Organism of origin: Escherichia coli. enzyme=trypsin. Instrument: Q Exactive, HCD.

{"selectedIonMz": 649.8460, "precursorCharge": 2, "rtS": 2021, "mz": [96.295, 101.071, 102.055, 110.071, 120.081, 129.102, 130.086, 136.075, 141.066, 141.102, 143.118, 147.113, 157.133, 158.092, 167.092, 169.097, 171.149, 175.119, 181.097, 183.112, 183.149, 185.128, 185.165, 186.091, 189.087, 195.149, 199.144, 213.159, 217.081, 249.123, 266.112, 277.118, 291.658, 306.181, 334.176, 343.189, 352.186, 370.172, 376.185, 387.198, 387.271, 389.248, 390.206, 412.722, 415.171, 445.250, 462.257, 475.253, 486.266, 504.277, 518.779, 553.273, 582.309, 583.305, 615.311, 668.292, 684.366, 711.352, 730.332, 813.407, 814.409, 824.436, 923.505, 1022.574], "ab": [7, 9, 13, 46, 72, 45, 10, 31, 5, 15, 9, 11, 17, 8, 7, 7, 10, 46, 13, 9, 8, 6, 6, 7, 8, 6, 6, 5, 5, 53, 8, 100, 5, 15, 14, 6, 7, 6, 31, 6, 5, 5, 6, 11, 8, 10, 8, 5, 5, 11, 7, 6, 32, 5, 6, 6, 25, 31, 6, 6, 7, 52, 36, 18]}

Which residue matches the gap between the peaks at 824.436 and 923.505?
Spacing 99.069 -> valine (V), residue mass 99.068.

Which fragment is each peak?
| m/z | ion |
|---|---|
| 175.119 | y1+ |
| 445.250 | y4+ |
| 582.309 | y5+ |
| 291.658 | y5++ |
| 711.352 | y6+ |
| 824.436 | y7+ |
| 412.722 | y7++ |
| 923.505 | y8+ |
| 462.257 | y8++ |
| 1022.574 | y9+ |
| 277.118 | b2+ |
| 376.185 | b3+ |
| 475.253 | b4+ |
| 158.092 | y1-NH3+ |
| 249.123 | a2+ |
| 171.149 | int VV-CO |
| 185.165 | int VL-CO |
| 199.144 | int VV |
| 213.159 | int VL |
| 102.055 | immonium E |
| 110.071 | immonium H |
| 120.081 | immonium F |

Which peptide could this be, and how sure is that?
FEVVLEHNGVR 99%

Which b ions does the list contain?
b2, b3 and b4.

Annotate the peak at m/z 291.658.
mz=291.658; ion=y5++; description=the last 5 residues (HNGVR), charge 2+